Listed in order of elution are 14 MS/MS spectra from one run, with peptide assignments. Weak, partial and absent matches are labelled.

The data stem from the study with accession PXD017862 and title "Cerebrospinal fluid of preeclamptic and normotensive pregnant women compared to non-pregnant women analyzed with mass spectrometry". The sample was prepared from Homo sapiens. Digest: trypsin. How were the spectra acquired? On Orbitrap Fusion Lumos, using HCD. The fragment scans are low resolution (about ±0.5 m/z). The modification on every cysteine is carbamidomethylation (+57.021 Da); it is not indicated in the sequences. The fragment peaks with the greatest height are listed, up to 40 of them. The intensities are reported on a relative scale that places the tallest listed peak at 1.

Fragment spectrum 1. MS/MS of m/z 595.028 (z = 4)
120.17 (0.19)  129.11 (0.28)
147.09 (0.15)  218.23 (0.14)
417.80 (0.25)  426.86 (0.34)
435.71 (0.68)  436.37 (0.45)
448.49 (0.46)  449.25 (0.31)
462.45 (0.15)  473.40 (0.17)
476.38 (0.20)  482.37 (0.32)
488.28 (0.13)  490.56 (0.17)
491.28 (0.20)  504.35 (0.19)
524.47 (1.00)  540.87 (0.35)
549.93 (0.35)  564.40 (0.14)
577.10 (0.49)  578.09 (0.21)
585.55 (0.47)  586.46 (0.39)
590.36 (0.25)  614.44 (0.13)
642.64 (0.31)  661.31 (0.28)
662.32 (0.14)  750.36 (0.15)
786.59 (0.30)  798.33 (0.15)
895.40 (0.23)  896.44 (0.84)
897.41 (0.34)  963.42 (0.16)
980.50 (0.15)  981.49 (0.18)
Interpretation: EKVHENENIGTTEPGEHQ[+0.9840]EAK, 0.45; else EKVHENEN[+0.9840]IGTTEPGEHQEAK, 0.20; else EKVHEN[+0.9840]ENIGTTEPGEHQEAK, 0.15; else anything else, 0.20
Positional isomers that this scan does not fully resolve.
What each peak is, taking the likeliest candidate:
120.17 (0.19)(?)  129.11 (0.28)(y1-H2O)
147.09 (0.15)(y1)  218.23 (0.14)(y2)
417.80 (0.25)(?)  426.86 (0.34)(?)
435.71 (0.68)(?)  436.37 (0.45)(?)
448.49 (0.46)(?)  449.25 (0.31)(?)
462.45 (0.15)(?)  473.40 (0.17)(?)
476.38 (0.20)(y4)  482.37 (0.32)(?)
488.28 (0.13)(?)  490.56 (0.17)(?)
491.28 (0.20)(?)  504.35 (0.19)(?)
524.47 (1.00)(?)  540.87 (0.35)(?)
549.93 (0.35)(?)  564.40 (0.14)(?)
577.10 (0.49)(?)  578.09 (0.21)(?)
585.55 (0.47)(y16+++)  586.46 (0.39)(?)
590.36 (0.25)(?)  614.44 (0.13)(y11++)
642.64 (0.31)(y12++)  661.31 (0.28)(?)
662.32 (0.14)(?)  750.36 (0.15)(y20+++)
786.59 (0.30)(?)  798.33 (0.15)(?)
895.40 (0.23)(?)  896.44 (0.84)(y8)
897.41 (0.34)(y8 isotope)  963.42 (0.16)(b8-NH3)
980.50 (0.15)(b8)  981.49 (0.18)(?)

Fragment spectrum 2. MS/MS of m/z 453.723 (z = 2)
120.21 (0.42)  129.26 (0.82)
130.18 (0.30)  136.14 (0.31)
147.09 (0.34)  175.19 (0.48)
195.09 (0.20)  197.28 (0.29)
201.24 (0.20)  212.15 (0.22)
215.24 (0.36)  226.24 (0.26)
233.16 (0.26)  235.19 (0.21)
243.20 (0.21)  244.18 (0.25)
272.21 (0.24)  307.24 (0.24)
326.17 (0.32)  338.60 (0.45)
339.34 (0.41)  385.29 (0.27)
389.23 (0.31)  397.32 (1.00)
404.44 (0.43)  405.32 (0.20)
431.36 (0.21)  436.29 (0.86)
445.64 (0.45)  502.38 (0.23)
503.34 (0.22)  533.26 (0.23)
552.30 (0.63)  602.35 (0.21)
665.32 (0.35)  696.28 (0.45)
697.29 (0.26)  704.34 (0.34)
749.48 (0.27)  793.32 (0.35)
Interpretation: LPYQ[+0.9840]CPK, 0.99
Protein match: Complement factor I (CFI, P05156)
Protein's organism: Homo sapiens
Order taken from the database: Q4-C5
What each peak is:
120.21 (0.42)(?)  129.26 (0.82)(?)
130.18 (0.30)(?)  136.14 (0.31)(immonium Y)
147.09 (0.34)(y1)  175.19 (0.48)(?)
195.09 (0.20)(?)  197.28 (0.29)(?)
201.24 (0.20)(?)  212.15 (0.22)(?)
215.24 (0.36)(?)  226.24 (0.26)(y2-H2O)
233.16 (0.26)(?)  235.19 (0.21)(?)
243.20 (0.21)(?)  244.18 (0.25)(y2)
272.21 (0.24)(?)  307.24 (0.24)(?)
326.17 (0.32)(?)  338.60 (0.45)(?)
339.34 (0.41)(?)  385.29 (0.27)(?)
389.23 (0.31)(?)  397.32 (1.00)(y6++)
404.44 (0.43)(?)  405.32 (0.20)(?)
431.36 (0.21)(?)  436.29 (0.86)(?)
445.64 (0.45)(?)  502.38 (0.23)(?)
503.34 (0.22)(?)  533.26 (0.23)(y4)
552.30 (0.63)(?)  602.35 (0.21)(?)
665.32 (0.35)(?)  696.28 (0.45)(y5)
697.29 (0.26)(y5 isotope)  704.34 (0.34)(?)
749.48 (0.27)(?)  793.32 (0.35)(y6)

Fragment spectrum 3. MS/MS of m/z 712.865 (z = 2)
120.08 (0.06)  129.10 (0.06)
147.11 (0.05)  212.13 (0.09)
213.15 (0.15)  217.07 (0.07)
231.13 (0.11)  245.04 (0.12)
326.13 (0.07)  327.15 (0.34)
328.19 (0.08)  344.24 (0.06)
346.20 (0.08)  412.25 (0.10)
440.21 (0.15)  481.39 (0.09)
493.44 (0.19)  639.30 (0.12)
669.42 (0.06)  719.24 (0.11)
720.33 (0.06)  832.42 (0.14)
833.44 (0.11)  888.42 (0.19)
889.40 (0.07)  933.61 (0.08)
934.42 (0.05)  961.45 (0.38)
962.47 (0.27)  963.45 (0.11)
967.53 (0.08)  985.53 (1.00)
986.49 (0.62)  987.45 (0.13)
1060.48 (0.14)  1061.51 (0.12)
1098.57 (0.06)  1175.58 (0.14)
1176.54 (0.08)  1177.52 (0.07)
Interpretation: N[+0.9840]PNLPPETVDSLK, 0.85; else NPN[+0.9840]LPPETVDSLK, 0.10
Positional isomers that this scan does not fully resolve.
Protein match: Apolipoprotein D (APOD, P05090)
Protein's organism: Homo sapiens
Order taken from the database: N1-P2, P6-L12
What each peak is, taking the likeliest candidate:
120.08 (0.06)(?)  129.10 (0.06)(y1-H2O)
147.11 (0.05)(y1)  212.13 (0.09)(?)
213.15 (0.15)(b2)  217.07 (0.07)(?)
231.13 (0.11)(?)  245.04 (0.12)(?)
326.13 (0.07)(?)  327.15 (0.34)(b3)
328.19 (0.08)(?)  344.24 (0.06)(?)
346.20 (0.08)(?)  412.25 (0.10)(a4)
440.21 (0.15)(b4)  481.39 (0.09)(?)
493.44 (0.19)(y9++)  639.30 (0.12)(?)
669.42 (0.06)(?)  719.24 (0.11)(?)
720.33 (0.06)(?)  832.42 (0.14)(?)
833.44 (0.11)(?)  888.42 (0.19)(y8)
889.40 (0.07)(y8 isotope)  933.61 (0.08)(?)
934.42 (0.05)(?)  961.45 (0.38)(?)
962.47 (0.27)(?)  963.45 (0.11)(?)
967.53 (0.08)(y9-H2O)  985.53 (1.00)(y9)
986.49 (0.62)(y9 isotope)  987.45 (0.13)(?)
1060.48 (0.14)(b10-H2O)  1061.51 (0.12)(?)
1098.57 (0.06)(y10)  1175.58 (0.14)(?)
1176.54 (0.08)(?)  1177.52 (0.07)(?)

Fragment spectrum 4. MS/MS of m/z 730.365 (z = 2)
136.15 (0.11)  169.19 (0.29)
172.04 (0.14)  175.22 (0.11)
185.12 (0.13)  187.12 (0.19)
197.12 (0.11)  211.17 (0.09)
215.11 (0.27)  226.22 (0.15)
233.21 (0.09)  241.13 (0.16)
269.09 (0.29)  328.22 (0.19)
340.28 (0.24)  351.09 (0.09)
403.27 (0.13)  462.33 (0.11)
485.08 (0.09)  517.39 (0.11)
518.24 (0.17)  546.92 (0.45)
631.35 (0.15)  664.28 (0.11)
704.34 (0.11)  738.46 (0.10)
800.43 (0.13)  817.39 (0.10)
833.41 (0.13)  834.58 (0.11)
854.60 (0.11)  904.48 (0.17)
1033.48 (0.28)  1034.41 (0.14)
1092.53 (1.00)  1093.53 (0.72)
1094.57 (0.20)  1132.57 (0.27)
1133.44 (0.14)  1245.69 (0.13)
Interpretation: GNPVPQQ[+0.9840]YLWEK, 0.45; else GNPVPQ[+0.9840]QYLWEK, 0.35; else anything else, 0.20
Positional isomers that this scan does not fully resolve.
What each peak is, taking the likeliest candidate:
136.15 (0.11)(immonium Y)  169.19 (0.29)(?)
172.04 (0.14)(b2)  175.22 (0.11)(?)
185.12 (0.13)(?)  187.12 (0.19)(?)
197.12 (0.11)(?)  211.17 (0.09)(?)
215.11 (0.27)(?)  226.22 (0.15)(?)
233.21 (0.09)(?)  241.13 (0.16)(a3)
269.09 (0.29)(b3)  328.22 (0.19)(?)
340.28 (0.24)(a4)  351.09 (0.09)(b4-NH3)
403.27 (0.13)(?)  462.33 (0.11)(y3)
485.08 (0.09)(?)  517.39 (0.11)(?)
518.24 (0.17)(?)  546.92 (0.45)(y8++)
631.35 (0.15)(?)  664.28 (0.11)(?)
704.34 (0.11)(b7-H2O)  738.46 (0.10)(y5)
800.43 (0.13)(?)  817.39 (0.10)(?)
833.41 (0.13)(?)  834.58 (0.11)(?)
854.60 (0.11)(?)  904.48 (0.17)(?)
1033.48 (0.28)(?)  1034.41 (0.14)(?)
1092.53 (1.00)(y8)  1093.53 (0.72)(y8 isotope)
1094.57 (0.20)(?)  1132.57 (0.27)(?)
1133.44 (0.14)(?)  1245.69 (0.13)(?)

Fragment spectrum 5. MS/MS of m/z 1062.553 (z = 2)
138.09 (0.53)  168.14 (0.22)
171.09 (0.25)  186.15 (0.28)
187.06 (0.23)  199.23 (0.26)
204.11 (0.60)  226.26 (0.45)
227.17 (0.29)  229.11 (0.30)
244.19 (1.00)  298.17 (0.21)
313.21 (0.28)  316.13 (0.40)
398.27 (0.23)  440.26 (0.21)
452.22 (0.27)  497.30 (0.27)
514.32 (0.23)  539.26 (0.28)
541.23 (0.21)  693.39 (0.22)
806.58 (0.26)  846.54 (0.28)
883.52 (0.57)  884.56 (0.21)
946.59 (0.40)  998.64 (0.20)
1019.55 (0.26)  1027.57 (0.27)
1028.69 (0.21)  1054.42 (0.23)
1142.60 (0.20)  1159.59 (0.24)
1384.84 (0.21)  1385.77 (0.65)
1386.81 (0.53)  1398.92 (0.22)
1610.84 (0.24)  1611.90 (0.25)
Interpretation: VVNNSPQPQ[+0.9840]NVVFDVQ[+0.9840]IPK, 0.60; else VVNNSPQPQ[+0.9840]N[+0.9840]VVFDVQIPK, 0.25; else anything else, 0.15
Positional isomers that this scan does not fully resolve.
What each peak is, taking the likeliest candidate:
138.09 (0.53)(?)  168.14 (0.22)(?)
171.09 (0.25)(a2)  186.15 (0.28)(?)
187.06 (0.23)(?)  199.23 (0.26)(b2)
204.11 (0.60)(?)  226.26 (0.45)(y2-H2O)
227.17 (0.29)(?)  229.11 (0.30)(?)
244.19 (1.00)(y2)  298.17 (0.21)(?)
313.21 (0.28)(b3)  316.13 (0.40)(?)
398.27 (0.23)(?)  440.26 (0.21)(?)
452.22 (0.27)(?)  497.30 (0.27)(b5-NH3)
514.32 (0.23)(b5)  539.26 (0.28)(?)
541.23 (0.21)(?)  693.39 (0.22)(y12++)
806.58 (0.26)(?)  846.54 (0.28)(?)
883.52 (0.57)(?)  884.56 (0.21)(?)
946.59 (0.40)(y8)  998.64 (0.20)(?)
1019.55 (0.26)(?)  1027.57 (0.27)(y9-H2O)
1028.69 (0.21)(y9-H2O isotope)  1054.42 (0.23)(?)
1142.60 (0.20)(y10-NH3)  1159.59 (0.24)(y10)
1384.84 (0.21)(?)  1385.77 (0.65)(y12)
1386.81 (0.53)(y12 isotope)  1398.92 (0.22)(?)
1610.84 (0.24)(y14)  1611.90 (0.25)(y14 isotope)

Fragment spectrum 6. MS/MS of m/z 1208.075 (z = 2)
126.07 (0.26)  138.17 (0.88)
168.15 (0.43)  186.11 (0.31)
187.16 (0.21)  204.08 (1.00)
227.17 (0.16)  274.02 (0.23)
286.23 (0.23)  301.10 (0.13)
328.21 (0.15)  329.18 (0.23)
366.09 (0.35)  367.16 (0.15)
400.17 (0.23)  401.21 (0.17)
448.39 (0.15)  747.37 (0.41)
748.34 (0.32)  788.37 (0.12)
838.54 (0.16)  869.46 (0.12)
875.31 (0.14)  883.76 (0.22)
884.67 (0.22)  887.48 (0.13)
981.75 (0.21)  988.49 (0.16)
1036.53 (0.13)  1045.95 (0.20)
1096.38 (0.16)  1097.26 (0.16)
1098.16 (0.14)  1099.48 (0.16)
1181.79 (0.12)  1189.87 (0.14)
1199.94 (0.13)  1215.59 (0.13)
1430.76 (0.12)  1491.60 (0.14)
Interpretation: unknown

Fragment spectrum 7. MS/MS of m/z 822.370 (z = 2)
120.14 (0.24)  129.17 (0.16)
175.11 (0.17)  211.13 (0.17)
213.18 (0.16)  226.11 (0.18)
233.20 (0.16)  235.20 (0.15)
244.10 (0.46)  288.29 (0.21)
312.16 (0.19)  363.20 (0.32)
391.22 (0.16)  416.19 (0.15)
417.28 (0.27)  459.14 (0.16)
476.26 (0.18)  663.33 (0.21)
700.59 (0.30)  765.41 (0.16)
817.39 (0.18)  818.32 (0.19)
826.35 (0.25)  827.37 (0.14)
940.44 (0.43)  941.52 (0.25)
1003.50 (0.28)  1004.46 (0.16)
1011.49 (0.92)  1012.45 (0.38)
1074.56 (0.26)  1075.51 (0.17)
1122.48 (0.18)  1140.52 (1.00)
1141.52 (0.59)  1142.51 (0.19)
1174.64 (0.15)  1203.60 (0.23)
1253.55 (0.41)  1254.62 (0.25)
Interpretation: AGDFLEANYMN[+0.9840]LQ[+0.9840]R, 0.98
Protein match: Complement C3 (C3, P01024)
Protein's organism: Homo sapiens
Order taken from the database: A1-G2, M10-N11, L12-Q13
What each peak is:
120.14 (0.24)(immonium F)  129.17 (0.16)(b2)
175.11 (0.17)(y1)  211.13 (0.17)(?)
213.18 (0.16)(?)  226.11 (0.18)(b3-H2O)
233.20 (0.16)(?)  235.20 (0.15)(?)
244.10 (0.46)(b3)  288.29 (0.21)(?)
312.16 (0.19)(?)  363.20 (0.32)(a4)
391.22 (0.16)(b4)  416.19 (0.15)(?)
417.28 (0.27)(y3)  459.14 (0.16)(?)
476.26 (0.18)(a5)  663.33 (0.21)(y5)
700.59 (0.30)(?)  765.41 (0.16)(?)
817.39 (0.18)(?)  818.32 (0.19)(b8)
826.35 (0.25)(y6)  827.37 (0.14)(y6 isotope)
940.44 (0.43)(y7)  941.52 (0.25)(y7 isotope)
1003.50 (0.28)(?)  1004.46 (0.16)(?)
1011.49 (0.92)(y8)  1012.45 (0.38)(y8 isotope)
1074.56 (0.26)(?)  1075.51 (0.17)(?)
1122.48 (0.18)(y9-H2O)  1140.52 (1.00)(y9)
1141.52 (0.59)(y9 isotope)  1142.51 (0.19)(?)
1174.64 (0.15)(?)  1203.60 (0.23)(?)
1253.55 (0.41)(y10)  1254.62 (0.25)(y10 isotope)

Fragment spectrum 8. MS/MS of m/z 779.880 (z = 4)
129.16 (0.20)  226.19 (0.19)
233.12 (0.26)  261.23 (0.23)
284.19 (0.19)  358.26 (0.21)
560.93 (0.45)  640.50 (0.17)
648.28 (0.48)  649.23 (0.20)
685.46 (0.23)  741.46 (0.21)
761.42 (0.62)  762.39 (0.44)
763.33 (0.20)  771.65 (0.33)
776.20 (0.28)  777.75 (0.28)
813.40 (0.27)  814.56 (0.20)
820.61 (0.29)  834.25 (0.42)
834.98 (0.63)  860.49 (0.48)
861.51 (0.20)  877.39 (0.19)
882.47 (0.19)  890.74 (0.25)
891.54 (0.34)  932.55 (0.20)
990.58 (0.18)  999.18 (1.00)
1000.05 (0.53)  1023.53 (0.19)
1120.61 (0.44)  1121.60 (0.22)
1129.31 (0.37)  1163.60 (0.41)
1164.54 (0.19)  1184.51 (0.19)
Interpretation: YGHLDVQPADRGDGWLTDPYVLTEVDGK, 0.99
Protein match: Beta-Ala-His dipeptidase (CNDP1, Q96KN2)
Protein's organism: Homo sapiens
Specificity: one end was not made by the enzyme
Order taken from the database: Y1-H3, L4-V6, P8-G14, L16-D18, T23-K28
What each peak is:
129.16 (0.20)(y1-H2O)  226.19 (0.19)(?)
233.12 (0.26)(?)  261.23 (0.23)(?)
284.19 (0.19)(?)  358.26 (0.21)(b3)
560.93 (0.45)(y10++)  640.50 (0.17)(?)
648.28 (0.48)(y6)  649.23 (0.20)(y6 isotope)
685.46 (0.23)(b6)  741.46 (0.21)(b14++)
761.42 (0.62)(y7)  762.39 (0.44)(?)
763.33 (0.20)(?)  771.65 (0.33)(?)
776.20 (0.28)(?)  777.75 (0.28)(?)
813.40 (0.27)(b7)  814.56 (0.20)(?)
820.61 (0.29)(?)  834.25 (0.42)(b15++)
834.98 (0.63)(?)  860.49 (0.48)(y8)
861.51 (0.20)(y8 isotope)  877.39 (0.19)(?)
882.47 (0.19)(?)  890.74 (0.25)(?)
891.54 (0.34)(?)  932.55 (0.20)(b17-H2O++)
990.58 (0.18)(?)  999.18 (1.00)(b18++)
1000.05 (0.53)(?)  1023.53 (0.19)(y9)
1120.61 (0.44)(y10)  1121.60 (0.22)(y10 isotope)
1129.31 (0.37)(b20++)  1163.60 (0.41)(?)
1164.54 (0.19)(?)  1184.51 (0.19)(?)

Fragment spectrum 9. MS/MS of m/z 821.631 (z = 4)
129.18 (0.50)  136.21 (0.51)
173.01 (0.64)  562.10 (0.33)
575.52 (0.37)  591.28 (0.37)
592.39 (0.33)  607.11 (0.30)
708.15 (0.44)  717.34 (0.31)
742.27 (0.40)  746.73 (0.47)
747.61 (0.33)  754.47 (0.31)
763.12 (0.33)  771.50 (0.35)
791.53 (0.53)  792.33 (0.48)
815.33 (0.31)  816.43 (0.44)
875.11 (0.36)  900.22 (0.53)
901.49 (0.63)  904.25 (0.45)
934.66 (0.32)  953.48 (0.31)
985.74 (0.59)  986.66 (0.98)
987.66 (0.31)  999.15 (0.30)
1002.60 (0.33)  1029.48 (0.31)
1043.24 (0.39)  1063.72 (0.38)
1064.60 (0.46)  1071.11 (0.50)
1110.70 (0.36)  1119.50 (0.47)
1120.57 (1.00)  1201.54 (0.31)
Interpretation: SLGPNSCSAN[+0.9840]GPGLYLIHGPNLYCYSDVEK, 0.35; else SLGPN[+0.9840]SCSANGPGLYLIHGPNLYCYSDVEK, 0.15; else anything else, 0.50
Positional isomers that this scan does not fully resolve.
What each peak is, taking the likeliest candidate:
129.18 (0.50)(y1-H2O)  136.21 (0.51)(immonium Y)
173.01 (0.64)(a2)  562.10 (0.33)(?)
575.52 (0.37)(?)  591.28 (0.37)(?)
592.39 (0.33)(?)  607.11 (0.30)(?)
708.15 (0.44)(?)  717.34 (0.31)(?)
742.27 (0.40)(?)  746.73 (0.47)(?)
747.61 (0.33)(?)  754.47 (0.31)(?)
763.12 (0.33)(?)  771.50 (0.35)(?)
791.53 (0.53)(y13++)  792.33 (0.48)(?)
815.33 (0.31)(?)  816.43 (0.44)(?)
875.11 (0.36)(?)  900.22 (0.53)(y7)
901.49 (0.63)(?)  904.25 (0.45)(?)
934.66 (0.32)(?)  953.48 (0.31)(?)
985.74 (0.59)(?)  986.66 (0.98)(?)
987.66 (0.31)(?)  999.15 (0.30)(?)
1002.60 (0.33)(?)  1029.48 (0.31)(?)
1043.24 (0.39)(?)  1063.72 (0.38)(?)
1064.60 (0.46)(?)  1071.11 (0.50)(y18++)
1110.70 (0.36)(?)  1119.50 (0.47)(y19++)
1120.57 (1.00)(?)  1201.54 (0.31)(?)

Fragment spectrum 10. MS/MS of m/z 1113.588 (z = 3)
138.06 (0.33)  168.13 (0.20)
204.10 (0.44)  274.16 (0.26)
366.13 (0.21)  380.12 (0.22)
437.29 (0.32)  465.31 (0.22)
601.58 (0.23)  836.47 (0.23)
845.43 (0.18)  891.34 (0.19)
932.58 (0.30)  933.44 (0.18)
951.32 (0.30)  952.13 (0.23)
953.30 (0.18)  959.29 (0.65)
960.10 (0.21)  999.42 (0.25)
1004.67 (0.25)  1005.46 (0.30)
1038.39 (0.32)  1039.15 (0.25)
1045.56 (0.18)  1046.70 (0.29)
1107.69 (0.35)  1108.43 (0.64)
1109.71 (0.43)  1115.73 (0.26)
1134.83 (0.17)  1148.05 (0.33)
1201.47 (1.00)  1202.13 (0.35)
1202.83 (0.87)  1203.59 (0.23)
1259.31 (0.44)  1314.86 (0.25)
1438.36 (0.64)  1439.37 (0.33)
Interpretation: unknown

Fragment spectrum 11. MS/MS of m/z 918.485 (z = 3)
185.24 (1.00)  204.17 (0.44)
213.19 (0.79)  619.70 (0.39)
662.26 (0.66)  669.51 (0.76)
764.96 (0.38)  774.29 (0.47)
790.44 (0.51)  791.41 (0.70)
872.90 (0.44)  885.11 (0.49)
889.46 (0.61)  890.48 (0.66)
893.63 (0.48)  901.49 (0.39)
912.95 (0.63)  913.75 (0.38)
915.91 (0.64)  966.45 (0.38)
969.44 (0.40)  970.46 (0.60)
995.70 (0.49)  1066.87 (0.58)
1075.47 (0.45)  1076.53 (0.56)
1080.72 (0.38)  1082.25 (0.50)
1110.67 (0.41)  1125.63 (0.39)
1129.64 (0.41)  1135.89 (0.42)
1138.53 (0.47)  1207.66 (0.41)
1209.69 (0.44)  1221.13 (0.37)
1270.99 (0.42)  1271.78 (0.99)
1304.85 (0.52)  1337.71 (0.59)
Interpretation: VLTGNPRLDLQ[+0.9840]EINNWVQAQMKGK, 0.45; else VLTGNPRLDLQEINNWVQ[+0.9840]AQMKGK, 0.10; else VLTGNPRLDLQEINN[+0.9840]WVQAQMKGK, 0.10; else VLTGN[+0.9840]PRLDLQEINNWVQAQMKGK, 0.10; else anything else, 0.25
Positional isomers that this scan does not fully resolve.
What each peak is, taking the likeliest candidate:
185.24 (1.00)(a2)  204.17 (0.44)(y2)
213.19 (0.79)(b2)  619.70 (0.39)(?)
662.26 (0.66)(y6)  669.51 (0.76)(b12++)
764.96 (0.38)(?)  774.29 (0.47)(?)
790.44 (0.51)(y7)  791.41 (0.70)(?)
872.90 (0.44)(?)  885.11 (0.49)(?)
889.46 (0.61)(y8)  890.48 (0.66)(?)
893.63 (0.48)(?)  901.49 (0.39)(?)
912.95 (0.63)(?)  913.75 (0.38)(?)
915.91 (0.64)(?)  966.45 (0.38)(b9)
969.44 (0.40)(?)  970.46 (0.60)(?)
995.70 (0.49)(?)  1066.87 (0.58)(?)
1075.47 (0.45)(y9)  1076.53 (0.56)(?)
1080.72 (0.38)(?)  1082.25 (0.50)(b19++)
1110.67 (0.41)(?)  1125.63 (0.39)(?)
1129.64 (0.41)(?)  1135.89 (0.42)(?)
1138.53 (0.47)(?)  1207.66 (0.41)(?)
1209.69 (0.44)(?)  1221.13 (0.37)(?)
1270.99 (0.42)(y22++)  1271.78 (0.99)(?)
1304.85 (0.52)(?)  1337.71 (0.59)(b12)

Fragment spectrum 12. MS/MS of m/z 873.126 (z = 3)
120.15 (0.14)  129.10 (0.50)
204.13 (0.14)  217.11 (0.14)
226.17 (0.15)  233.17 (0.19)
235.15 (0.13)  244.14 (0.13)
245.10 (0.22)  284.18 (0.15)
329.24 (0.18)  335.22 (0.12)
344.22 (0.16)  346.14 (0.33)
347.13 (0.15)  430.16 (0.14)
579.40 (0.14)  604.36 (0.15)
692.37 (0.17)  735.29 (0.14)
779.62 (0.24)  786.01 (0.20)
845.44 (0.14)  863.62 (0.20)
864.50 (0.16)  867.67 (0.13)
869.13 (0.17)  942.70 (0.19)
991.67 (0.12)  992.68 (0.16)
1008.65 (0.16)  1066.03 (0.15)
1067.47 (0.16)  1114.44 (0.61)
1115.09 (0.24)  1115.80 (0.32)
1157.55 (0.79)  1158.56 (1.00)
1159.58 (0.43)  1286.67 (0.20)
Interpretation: FNKPFVFLMIEQN[+0.9840]TKSPLFMGK, 0.45; else FNKPFVFLMIEQ[+0.9840]NTKSPLFMGK, 0.30; else anything else, 0.25
Positional isomers that this scan does not fully resolve.
What each peak is, taking the likeliest candidate:
120.15 (0.14)(immonium F)  129.10 (0.50)(y1-H2O)
204.13 (0.14)(y2)  217.11 (0.14)(?)
226.17 (0.15)(?)  233.17 (0.19)(?)
235.15 (0.13)(?)  244.14 (0.13)(b2-H2O or b4++)
245.10 (0.22)(b2-NH3)  284.18 (0.15)(?)
329.24 (0.18)(?)  335.22 (0.12)(y3)
344.22 (0.16)(?)  346.14 (0.33)(?)
347.13 (0.15)(?)  430.16 (0.14)(?)
579.40 (0.14)(?)  604.36 (0.15)(?)
692.37 (0.17)(y6)  735.29 (0.14)(?)
779.62 (0.24)(y7)  786.01 (0.20)(?)
845.44 (0.14)(?)  863.62 (0.20)(b7-NH3)
864.50 (0.16)(?)  867.67 (0.13)(?)
869.13 (0.17)(?)  942.70 (0.19)(?)
991.67 (0.12)(y9-NH3)  992.68 (0.16)(y17++)
1008.65 (0.16)(y9)  1066.03 (0.15)(y18++)
1067.47 (0.16)(?)  1114.44 (0.61)(y19++)
1115.09 (0.24)(?)  1115.80 (0.32)(?)
1157.55 (0.79)(?)  1158.56 (1.00)(?)
1159.58 (0.43)(?)  1286.67 (0.20)(?)

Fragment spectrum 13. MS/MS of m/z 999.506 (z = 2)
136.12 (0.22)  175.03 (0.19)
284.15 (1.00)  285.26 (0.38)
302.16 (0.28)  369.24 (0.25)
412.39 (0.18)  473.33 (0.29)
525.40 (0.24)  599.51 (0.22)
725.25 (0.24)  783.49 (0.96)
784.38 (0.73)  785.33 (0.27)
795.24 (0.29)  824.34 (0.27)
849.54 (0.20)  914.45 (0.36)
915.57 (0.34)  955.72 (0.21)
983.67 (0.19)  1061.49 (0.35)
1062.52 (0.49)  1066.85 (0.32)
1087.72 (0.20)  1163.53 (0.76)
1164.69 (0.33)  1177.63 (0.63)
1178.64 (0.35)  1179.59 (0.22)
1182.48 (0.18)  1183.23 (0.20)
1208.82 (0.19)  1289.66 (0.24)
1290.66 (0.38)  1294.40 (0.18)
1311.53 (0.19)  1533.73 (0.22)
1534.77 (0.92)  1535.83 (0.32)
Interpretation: TSIYPFLDFMPSPQ[+0.9840]VVR, 0.90
Protein match: Biotinidase (BTD, P43251)
Protein's organism: Homo sapiens
Order taken from the database: T1-I3, P5-F6, L7-D8, P11-S12, P13-V16
What each peak is:
136.12 (0.22)(immonium Y)  175.03 (0.19)(y1)
284.15 (1.00)(b3-H2O)  285.26 (0.38)(?)
302.16 (0.28)(b3)  369.24 (0.25)(?)
412.39 (0.18)(?)  473.33 (0.29)(?)
525.40 (0.24)(?)  599.51 (0.22)(y5)
725.25 (0.24)(?)  783.49 (0.96)(y7)
784.38 (0.73)(?)  785.33 (0.27)(?)
795.24 (0.29)(?)  824.34 (0.27)(?)
849.54 (0.20)(?)  914.45 (0.36)(y8)
915.57 (0.34)(?)  955.72 (0.21)(?)
983.67 (0.19)(?)  1061.49 (0.35)(y9)
1062.52 (0.49)(?)  1066.85 (0.32)(?)
1087.72 (0.20)(?)  1163.53 (0.76)(?)
1164.69 (0.33)(?)  1177.63 (0.63)(?)
1178.64 (0.35)(?)  1179.59 (0.22)(?)
1182.48 (0.18)(?)  1183.23 (0.20)(?)
1208.82 (0.19)(?)  1289.66 (0.24)(y11)
1290.66 (0.38)(?)  1294.40 (0.18)(?)
1311.53 (0.19)(?)  1533.73 (0.22)(y13)
1534.77 (0.92)(?)  1535.83 (0.32)(?)

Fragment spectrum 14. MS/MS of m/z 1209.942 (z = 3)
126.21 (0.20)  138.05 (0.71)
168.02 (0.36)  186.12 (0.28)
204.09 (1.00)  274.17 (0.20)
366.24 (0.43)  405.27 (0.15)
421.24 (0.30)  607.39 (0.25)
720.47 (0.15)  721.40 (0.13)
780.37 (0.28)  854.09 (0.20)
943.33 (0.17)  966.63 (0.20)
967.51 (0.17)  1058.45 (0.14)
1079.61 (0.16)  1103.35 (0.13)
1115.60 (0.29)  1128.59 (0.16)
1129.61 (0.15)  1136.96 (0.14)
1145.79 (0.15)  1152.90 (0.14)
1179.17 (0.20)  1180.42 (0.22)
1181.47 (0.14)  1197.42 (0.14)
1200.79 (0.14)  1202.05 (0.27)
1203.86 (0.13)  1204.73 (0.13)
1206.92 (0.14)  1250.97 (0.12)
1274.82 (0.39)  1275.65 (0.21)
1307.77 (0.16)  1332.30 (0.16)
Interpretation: AVIHWIMDIPFVLSANLHGGDLVANYPYDETR as its M+1 isotope, 0.65; else AVIHWIMDIPFVLSANLHGGDLVAN[+0.9840]YPYDETR, 0.20; else anything else, 0.15
Protein match: Carboxypeptidase E (CPE, P16870)
Protein's organism: Homo sapiens
What each peak is, taking the likeliest candidate:
126.21 (0.20)(?)  138.05 (0.71)(?)
168.02 (0.36)(?)  186.12 (0.28)(?)
204.09 (1.00)(?)  274.17 (0.20)(?)
366.24 (0.43)(?)  405.27 (0.15)(y3)
421.24 (0.30)(b4)  607.39 (0.25)(b5)
720.47 (0.15)(b6)  721.40 (0.13)(?)
780.37 (0.28)(y6)  854.09 (0.20)(y15++)
943.33 (0.17)(y7)  966.63 (0.20)(b8)
967.51 (0.17)(?)  1058.45 (0.14)(b19++)
1079.61 (0.16)(b9)  1103.35 (0.13)(y20++)
1115.60 (0.29)(y29+++)  1128.59 (0.16)(y9)
1129.61 (0.15)(?)  1136.96 (0.14)(?)
1145.79 (0.15)(?)  1152.90 (0.14)(y21++ or y30+++)
1179.17 (0.20)(?)  1180.42 (0.22)(?)
1181.47 (0.14)(?)  1197.42 (0.14)(?)
1200.79 (0.14)(b22++)  1202.05 (0.27)(?)
1203.86 (0.13)(p-H2O+++)  1204.73 (0.13)(?)
1206.92 (0.14)(?)  1250.97 (0.12)(?)
1274.82 (0.39)(y23++)  1275.65 (0.21)(?)
1307.77 (0.16)(?)  1332.30 (0.16)(?)